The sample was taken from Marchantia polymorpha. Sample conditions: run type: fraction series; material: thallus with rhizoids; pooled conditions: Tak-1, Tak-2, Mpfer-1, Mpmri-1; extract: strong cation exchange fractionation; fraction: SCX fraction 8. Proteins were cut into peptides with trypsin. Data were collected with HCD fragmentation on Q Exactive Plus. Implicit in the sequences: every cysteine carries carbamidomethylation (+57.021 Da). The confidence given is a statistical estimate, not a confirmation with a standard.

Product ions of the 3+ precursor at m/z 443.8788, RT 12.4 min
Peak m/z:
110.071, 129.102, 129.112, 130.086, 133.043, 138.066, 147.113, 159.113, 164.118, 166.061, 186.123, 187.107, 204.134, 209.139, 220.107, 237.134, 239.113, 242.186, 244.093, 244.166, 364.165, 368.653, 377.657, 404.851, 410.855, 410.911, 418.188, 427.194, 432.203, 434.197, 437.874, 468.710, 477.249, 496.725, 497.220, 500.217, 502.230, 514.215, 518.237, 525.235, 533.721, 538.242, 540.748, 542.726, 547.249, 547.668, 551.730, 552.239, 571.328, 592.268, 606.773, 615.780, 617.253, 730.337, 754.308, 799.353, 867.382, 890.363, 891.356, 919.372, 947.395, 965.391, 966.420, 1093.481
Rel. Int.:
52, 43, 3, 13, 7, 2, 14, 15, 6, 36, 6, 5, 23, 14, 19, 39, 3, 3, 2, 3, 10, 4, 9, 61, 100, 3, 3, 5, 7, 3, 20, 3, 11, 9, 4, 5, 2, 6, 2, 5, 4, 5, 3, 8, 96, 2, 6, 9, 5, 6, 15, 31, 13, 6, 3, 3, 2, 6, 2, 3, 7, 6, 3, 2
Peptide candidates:
#1 VHTERDDLCGK (firm)
PTMs: only the fixed ones | Molecular formula: C53H88N18O20S | Calculated mass: 1328.6143 Da | Mass error: +0.2 ppm | Bond coverage: 9 of 10 | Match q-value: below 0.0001 | Species: Marchantia polymorpha | Precursor neutral mass: 1328.615 Da
Matched peaks:
147.113 y_1
204.134 y_2
364.165 y_3
477.249 y_4
592.268 y_5
432.203 y_7++
496.725 y_8++
1093.481 y_9
547.249 y_9++
615.780 y_10++
410.855 y_10+++
237.134 b_2
427.194 b_7++
129.102 y_1-H2O
130.086 y_1-NH3
186.123 y_2-H2O
187.107 y_2-NH3
538.242 y_9-H2O++
606.773 y_10-H2O++
418.188 b_7-H2O++
209.139 a_2
437.874 precursor-H2O+++
239.113 int. HT
110.071 H immonium
129.112 R immonium
133.043 C(cam) immonium